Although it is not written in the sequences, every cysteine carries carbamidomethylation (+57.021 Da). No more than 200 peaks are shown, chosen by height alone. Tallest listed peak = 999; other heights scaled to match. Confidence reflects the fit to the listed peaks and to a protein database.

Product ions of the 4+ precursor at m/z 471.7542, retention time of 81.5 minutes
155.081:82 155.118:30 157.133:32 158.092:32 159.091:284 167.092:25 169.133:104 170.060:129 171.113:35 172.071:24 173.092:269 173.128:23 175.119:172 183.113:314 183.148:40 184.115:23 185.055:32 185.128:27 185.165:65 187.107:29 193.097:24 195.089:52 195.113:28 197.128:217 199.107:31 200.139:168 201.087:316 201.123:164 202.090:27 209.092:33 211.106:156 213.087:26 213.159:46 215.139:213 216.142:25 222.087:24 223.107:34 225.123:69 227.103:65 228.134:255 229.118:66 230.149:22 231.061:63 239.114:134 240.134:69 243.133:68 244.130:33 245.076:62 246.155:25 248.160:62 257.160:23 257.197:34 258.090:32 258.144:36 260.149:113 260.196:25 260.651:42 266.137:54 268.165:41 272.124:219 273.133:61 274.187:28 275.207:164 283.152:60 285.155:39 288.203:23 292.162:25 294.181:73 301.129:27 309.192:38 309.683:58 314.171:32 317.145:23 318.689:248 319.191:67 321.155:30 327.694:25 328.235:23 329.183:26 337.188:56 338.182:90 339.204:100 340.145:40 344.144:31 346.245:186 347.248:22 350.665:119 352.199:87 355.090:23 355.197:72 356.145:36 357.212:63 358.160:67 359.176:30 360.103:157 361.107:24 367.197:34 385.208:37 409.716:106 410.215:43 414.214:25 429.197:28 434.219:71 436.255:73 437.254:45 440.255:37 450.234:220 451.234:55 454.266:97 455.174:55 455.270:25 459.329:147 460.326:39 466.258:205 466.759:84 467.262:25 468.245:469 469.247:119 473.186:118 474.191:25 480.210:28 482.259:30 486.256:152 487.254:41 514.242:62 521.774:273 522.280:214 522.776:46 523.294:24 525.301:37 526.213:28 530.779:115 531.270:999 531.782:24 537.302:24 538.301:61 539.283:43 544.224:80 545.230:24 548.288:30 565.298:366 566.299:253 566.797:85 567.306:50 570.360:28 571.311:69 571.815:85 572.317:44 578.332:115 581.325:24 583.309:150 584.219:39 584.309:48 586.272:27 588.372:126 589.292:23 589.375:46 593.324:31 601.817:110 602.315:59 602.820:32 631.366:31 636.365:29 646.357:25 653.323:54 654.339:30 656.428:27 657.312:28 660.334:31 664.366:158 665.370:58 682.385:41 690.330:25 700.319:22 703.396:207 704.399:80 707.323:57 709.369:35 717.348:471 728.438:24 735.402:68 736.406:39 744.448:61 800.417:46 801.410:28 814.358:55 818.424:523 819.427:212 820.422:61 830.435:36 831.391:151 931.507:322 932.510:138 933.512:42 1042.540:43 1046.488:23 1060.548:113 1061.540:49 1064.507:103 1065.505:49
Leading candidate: EVKEPVAAEIDDELAKK
Estimated confidence: 0.99
PTMs: none
Elemental formula: C82H138N20O30
Matched intensity: 43%
Cleavages seen: 13 of 16
Source protein: Trigger factor (tig, Q5LR43)
Residues: 243-259
Taxon: Ruegeria pomeroyi
Neutral mass: 1882.988 Da
Explained peaks: a2 (201.123) | b2-H2O (211.106) | b2 (229.118) | y2-H2O (257.197) | int. PVA (268.165) | int. AAE (272.124) | y2 (275.207) | b5-H2O²⁺ (283.152) | int. AEI (314.171) | y3-H2O (328.235) | int. KEP-H2O (337.188) | b3-H2O (339.204) | int. IDD (344.144) | y3 (346.245) | y3 13C (347.248) | y6²⁺ (352.199) | int. KEP (355.197) | b3 (357.212) | int. EID (358.160) | int. DDE (360.103) | int. DDE 13C (361.107) | int. AAEI (385.208) | y7²⁺ (409.716) | y7²⁺ 13C (410.215) | int. AEID (429.197) | int. VKEP (454.266) | int. VKEP 13C (455.270) | y4 (459.329) | y8²⁺ (466.258) | y8²⁺ 13C (466.759) | y8²⁺ 13C2 (467.262) | b4-H2O (468.245) | b4-H2O 13C (469.247) | int. EIDD (473.186) | int. EIDD 13C (474.191) | b4 (486.256) | y9-H2O²⁺ (521.774) | y9-H2O²⁺ 13C (522.280) | y9²⁺ (530.779) | b5-H2O (565.298) | b5-H2O 13C (566.299) | b5-H2O 13C2 (567.306) | y5-H2O (570.360) | int. PVAAEI (581.325) | b5 (583.309) | b5 13C (584.309) | y5 (588.372) | y5 13C (589.375) | y11²⁺ (601.817) | y11²⁺ 13C (602.315) | y11²⁺ 13C2 (602.820) | b6-H2O (664.366) | b6-H2O 13C (665.370) | y6 (703.396) | y6 13C (704.399) | b7-H2O (735.402) | b7-H2O 13C (736.406) | y7-H2O (800.417) | y7 (818.424) | y7 13C (819.427) | y8 (931.507) | y8 13C (932.510) | y8 13C2 (933.512) | y9-H2O (1042.540) | y9 (1060.548)
Another precursor seems to contribute: LNWPCVR [z=2] - y1 (175.119) | b2 (228.134) | y2 (274.187) | b3 (414.214) | y3 (434.219) | y4 (531.270) | y5 (717.348) | y6 (831.391)

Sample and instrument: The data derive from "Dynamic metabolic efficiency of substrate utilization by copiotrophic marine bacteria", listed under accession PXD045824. Species in the dataset: Alteromonas macleodii and Ruegeria pomeroyi DSS-3. The sample: strain: DSS-3; material: cells; medium: acetate. Protein cleavage by trypsin. Analysis was carried out on Orbitrap Fusion.